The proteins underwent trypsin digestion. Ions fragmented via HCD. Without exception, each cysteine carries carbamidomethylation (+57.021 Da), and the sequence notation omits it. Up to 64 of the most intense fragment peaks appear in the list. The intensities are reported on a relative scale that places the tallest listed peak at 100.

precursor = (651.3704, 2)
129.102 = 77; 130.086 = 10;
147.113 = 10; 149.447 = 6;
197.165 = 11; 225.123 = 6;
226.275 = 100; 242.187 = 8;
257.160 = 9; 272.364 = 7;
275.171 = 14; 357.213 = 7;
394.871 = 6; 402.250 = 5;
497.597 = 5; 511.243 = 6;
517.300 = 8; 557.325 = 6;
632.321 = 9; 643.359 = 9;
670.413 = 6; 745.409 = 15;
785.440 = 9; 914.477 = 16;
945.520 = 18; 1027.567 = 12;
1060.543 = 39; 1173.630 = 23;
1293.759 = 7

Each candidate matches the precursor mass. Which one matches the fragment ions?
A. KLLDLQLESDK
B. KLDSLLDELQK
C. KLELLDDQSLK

Best fit: B
The counts of b and y ions that match are 4 for A, 15 for B and 4 for C.

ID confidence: 0.99
Interpreted peaks:
129.102 → y_1-H2O
130.086 → y_1-NH3
147.113 → y_1
242.187 → b_2
257.160 → y_2-H2O
275.171 → y_2
357.213 → b_3
517.300 → y_4
557.325 → b_5
632.321 → y_5
670.413 → b_6
745.409 → y_6
785.440 → b_7
914.477 → b_8
945.520 → y_8
1027.567 → b_9
1060.543 → y_9
1173.630 → y_10